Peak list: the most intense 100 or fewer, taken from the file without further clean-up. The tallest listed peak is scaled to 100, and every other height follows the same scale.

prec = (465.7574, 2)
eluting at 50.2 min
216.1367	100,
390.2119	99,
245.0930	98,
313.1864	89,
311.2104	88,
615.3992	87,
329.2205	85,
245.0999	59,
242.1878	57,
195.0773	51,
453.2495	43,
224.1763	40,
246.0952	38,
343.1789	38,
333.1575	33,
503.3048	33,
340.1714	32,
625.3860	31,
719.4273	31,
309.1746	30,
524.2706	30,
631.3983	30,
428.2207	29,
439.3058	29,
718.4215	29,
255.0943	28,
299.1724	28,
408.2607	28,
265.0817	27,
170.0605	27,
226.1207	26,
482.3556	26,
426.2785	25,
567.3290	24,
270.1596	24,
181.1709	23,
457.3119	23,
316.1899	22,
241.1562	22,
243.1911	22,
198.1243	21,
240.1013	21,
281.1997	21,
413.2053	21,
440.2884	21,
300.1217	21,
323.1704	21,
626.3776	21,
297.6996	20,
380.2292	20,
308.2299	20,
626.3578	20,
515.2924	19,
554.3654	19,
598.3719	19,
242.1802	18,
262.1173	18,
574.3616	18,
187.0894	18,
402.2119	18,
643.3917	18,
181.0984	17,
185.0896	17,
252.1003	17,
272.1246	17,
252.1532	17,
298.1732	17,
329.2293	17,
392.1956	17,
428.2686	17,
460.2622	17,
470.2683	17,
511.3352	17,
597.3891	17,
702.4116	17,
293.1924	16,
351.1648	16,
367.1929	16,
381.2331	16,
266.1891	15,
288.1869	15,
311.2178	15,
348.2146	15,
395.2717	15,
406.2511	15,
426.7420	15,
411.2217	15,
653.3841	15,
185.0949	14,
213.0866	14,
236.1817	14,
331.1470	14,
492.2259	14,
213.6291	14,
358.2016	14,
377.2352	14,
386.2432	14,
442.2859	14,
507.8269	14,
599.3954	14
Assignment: DPSKIKWG
Match confidence: highly likely
Calculated monoisotopic mass: 929.4971 Da
Precursor error: +3.4 ppm
Bond coverage: 5 of 7
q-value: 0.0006
Observed mass: 929.500 Da
Residues the ladder does not order: D1-P2, W7-G8
Identified fragments: 185.0896 (a2) | 195.0773 (b2-H2O) | 213.0866 (b2) | 252.1532 (y4++) | 262.1173 (y2) | 272.1246 (a3) | 300.1217 (b3) | 390.2119 (y3) | 428.2207 (b4) | 503.3048 (y4) | 524.2706 (b5-NH3) | 631.3983 (y5) | 718.4215 (y6)

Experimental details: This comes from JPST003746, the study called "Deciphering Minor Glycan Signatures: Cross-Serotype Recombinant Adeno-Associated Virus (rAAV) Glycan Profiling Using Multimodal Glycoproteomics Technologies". Conditions of this sample: organism: adeno-associated virus (recombinant vector); strain: AAV serotype 5; material: purified recombinant AAV vector preparation. Enzyme used for proteolysis: Asp-N. Recorded on timsTOF fleX MALDI-2.